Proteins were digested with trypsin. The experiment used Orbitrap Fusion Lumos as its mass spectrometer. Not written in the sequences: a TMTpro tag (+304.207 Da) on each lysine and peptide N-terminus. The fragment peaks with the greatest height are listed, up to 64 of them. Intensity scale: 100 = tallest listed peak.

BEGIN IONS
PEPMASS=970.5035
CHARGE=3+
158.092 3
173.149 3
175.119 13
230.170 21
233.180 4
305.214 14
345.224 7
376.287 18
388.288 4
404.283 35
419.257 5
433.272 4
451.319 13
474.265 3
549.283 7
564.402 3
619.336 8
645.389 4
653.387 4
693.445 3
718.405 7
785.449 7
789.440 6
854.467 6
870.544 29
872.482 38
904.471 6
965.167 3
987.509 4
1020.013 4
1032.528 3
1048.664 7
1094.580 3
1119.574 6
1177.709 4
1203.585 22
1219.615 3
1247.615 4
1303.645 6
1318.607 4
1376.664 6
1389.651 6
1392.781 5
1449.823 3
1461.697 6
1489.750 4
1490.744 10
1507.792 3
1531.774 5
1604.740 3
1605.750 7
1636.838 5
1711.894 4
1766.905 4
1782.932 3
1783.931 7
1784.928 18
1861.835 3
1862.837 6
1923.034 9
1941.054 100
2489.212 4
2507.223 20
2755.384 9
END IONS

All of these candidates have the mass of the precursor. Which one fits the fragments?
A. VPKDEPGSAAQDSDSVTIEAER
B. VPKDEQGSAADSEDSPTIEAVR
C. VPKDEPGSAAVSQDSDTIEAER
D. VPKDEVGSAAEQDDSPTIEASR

Candidate B. b and y ions matched: 6 for A, 16 for B, 5 for C and 5 for D.

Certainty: near certain
Matched peaks: {"175.119": "y1", "345.224": "y3", "474.265": "y4", "785.449": "y7", "872.482": "y8", "987.509": "y9", "1203.585": "y11", "1318.607": "y12", "1389.651": "y13", "1604.740": "y16", "1861.835": "y18", "404.283": "b1", "1048.664": "b4", "1177.709": "b5", "653.387": "b6²⁺", "1449.823": "b8", "158.092": "y1-NH3", "854.467": "y8-H2O", "2489.212": "y21-NH3", "376.287": "a1", "645.389": "internal PKD", "305.214": "cleaved tag", "1862.837": "y18 iso1"}